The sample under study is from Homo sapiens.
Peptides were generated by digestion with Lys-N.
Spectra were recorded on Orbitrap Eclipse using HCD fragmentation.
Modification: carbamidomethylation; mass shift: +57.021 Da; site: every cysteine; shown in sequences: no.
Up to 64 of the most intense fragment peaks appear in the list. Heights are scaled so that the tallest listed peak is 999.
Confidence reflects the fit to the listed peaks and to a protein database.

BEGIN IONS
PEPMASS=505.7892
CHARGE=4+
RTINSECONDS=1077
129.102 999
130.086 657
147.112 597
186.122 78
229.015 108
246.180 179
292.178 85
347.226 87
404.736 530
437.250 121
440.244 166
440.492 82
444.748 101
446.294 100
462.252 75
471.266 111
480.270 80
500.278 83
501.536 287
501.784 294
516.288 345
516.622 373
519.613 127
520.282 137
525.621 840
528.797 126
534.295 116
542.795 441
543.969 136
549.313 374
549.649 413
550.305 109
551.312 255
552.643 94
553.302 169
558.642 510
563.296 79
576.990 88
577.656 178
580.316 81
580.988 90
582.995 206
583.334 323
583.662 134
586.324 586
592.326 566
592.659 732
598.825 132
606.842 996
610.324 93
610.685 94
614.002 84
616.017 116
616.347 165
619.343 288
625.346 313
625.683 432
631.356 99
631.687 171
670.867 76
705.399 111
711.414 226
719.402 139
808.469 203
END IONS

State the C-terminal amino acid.
The residue is lysine (K).

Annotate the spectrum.
- 147.112: y1
- 246.180: y2
- 347.226: y3
- 446.294: y4
- 292.178: y5^2+
- 711.414: y7
- 808.469: y8
- 404.736: y8^2+
- 631.356: y18^3+
- 542.795: b10^2+
- 606.842: b11^2+
- 437.250: b12^3+
- 719.402: b14^2+
- 525.621: b15^3+
- 558.642: b16^3+
- 592.326: b17^3+
- 625.346: b18^3+
- 129.102: y1-H2O
- 130.086: y1-NH3
- 462.252: b8-NH3^2+
- 501.536: parent-NH3^4+
- 186.122: int(GK)
- 563.296: int(PGAHVT)
- 501.784: parent-NH3^4+ 13C
- 592.659: b17^3+ 13C
- 625.683: b18^3+ 13C
- 631.687: y18^3+ 13C

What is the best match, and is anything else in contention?
- KRAVAREESGKPGAHVTVK - 0.99

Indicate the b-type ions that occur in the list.
b10, b11, b12, b14, b15, b16, b17 and b18.

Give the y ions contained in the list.
y1, y2, y3, y4, y5, y7, y8 and y18.

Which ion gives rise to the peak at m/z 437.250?
Peak at m/z 437.250, assigned b12^3+: the first 12 residues (KRAVAREESGKP), charge 3+.